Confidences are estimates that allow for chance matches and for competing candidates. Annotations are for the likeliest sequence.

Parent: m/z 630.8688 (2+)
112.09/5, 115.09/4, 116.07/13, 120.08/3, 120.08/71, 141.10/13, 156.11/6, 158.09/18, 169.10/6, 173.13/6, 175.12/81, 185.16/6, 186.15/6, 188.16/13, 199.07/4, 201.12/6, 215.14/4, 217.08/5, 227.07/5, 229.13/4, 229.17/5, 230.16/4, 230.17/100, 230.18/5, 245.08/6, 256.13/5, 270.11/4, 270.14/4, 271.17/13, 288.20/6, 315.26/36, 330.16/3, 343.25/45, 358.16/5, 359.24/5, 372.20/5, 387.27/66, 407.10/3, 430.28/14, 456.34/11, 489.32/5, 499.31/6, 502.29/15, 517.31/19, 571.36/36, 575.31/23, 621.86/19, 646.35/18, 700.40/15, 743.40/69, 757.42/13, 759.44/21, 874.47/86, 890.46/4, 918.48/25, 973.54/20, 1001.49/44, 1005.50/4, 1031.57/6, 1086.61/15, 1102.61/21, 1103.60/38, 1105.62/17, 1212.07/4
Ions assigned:
112.09	imm. R-NH3
158.09	y1-NH3
173.13	internal SL-CO
175.12	y1
201.12	internal SL
217.08	internal ED-CO
227.07	internal ED-H2O
230.17	tag ion
245.08	internal ED
271.17	y2-NH3
288.20	y2
315.26	a1
330.16	internal SLE
343.25	b1
358.16	internal LED
387.27	y3
430.28	b2
489.32	a3
499.31	b3-H2O
502.29	y4
517.31	b3
621.86	precursor-H2O++
759.44	b5
874.47	b6
918.48	y8
973.54	b7
1086.61	b8
Peptide: (+229.16)-LSSLEDVLR
Certainty: 99%
Competing matches: none
Modified residues: a TMT 6/10/11-plex tag on the N-terminus | Elemental formula: C52[13C]4H98N13[15N]O18 | Monoisotopic mass: 1259.7288 Da | Backbone bonds with an ion: 7 of 8 | Protein: Sad1 and UNC84 domain containing 1 (Sun1, A0A8I6A5F2) | Position in protein: 601-609 | Organism: Rattus norvegicus | Order not shown by the fragments: L4-E5

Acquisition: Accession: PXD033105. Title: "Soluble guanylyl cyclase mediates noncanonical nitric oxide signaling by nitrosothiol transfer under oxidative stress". The study's record names Mus musculus and Rattus norvegicus. Cleaved with trypsin. The mass spectrometer was Q Exactive HF.